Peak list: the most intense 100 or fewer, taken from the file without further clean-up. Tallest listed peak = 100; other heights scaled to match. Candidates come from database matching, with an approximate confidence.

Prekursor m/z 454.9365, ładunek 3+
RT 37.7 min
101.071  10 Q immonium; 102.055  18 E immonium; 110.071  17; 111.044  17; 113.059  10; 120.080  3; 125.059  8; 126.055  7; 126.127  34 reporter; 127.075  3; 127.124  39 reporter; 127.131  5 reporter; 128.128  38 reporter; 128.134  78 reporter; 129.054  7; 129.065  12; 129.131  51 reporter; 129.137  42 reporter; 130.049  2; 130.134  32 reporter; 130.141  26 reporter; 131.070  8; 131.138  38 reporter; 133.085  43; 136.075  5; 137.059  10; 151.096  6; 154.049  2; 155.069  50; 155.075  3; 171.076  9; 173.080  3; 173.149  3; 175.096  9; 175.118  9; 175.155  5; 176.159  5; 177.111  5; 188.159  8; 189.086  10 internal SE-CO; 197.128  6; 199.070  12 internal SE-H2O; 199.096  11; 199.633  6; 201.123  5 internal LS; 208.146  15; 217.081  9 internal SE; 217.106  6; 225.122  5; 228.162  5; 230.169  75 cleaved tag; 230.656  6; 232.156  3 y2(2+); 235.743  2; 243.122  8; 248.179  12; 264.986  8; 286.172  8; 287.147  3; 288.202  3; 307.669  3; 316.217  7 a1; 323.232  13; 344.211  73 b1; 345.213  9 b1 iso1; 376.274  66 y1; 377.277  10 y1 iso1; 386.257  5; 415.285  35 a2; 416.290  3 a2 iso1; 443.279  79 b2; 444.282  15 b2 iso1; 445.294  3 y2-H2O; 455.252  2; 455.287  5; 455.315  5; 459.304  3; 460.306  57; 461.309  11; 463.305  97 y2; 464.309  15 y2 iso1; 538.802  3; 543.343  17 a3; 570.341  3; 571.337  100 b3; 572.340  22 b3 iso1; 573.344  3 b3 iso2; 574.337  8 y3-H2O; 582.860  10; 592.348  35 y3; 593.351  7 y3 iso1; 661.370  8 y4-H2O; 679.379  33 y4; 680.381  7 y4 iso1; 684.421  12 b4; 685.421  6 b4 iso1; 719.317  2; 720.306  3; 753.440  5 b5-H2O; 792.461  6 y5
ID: [TMT6plex]-NVQLSESK[TMT6plex]
Estimated probability: 0.99
PTMs: a TMT 6/10/11-plex tag on the N-terminus and a TMT 6/10/11-plex tag on K8
Elemental formula: C53[13C]8H105N13[15N]2O19
Bond coverage: 7 of 7
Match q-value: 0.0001
Protein match: Serine/threonine-protein kinase RIO1 (Riok1, Q922Q2)
Position in protein: 291-298
Organism: Mus musculus
Measured neutral mass: 1361.788 Da

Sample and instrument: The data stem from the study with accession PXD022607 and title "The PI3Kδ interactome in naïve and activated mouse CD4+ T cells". Biological source: Mus musculus. Recorded for this sample: material: CD4+ T cell blasts; extract: streptavidin affinity purification; mixed: p110δ-AviTag vs control pull-down, unstimulated vs TCR-stimulated. Cleavage enzyme: trypsin. Run on Q Exactive Plus, fragmented with HCD.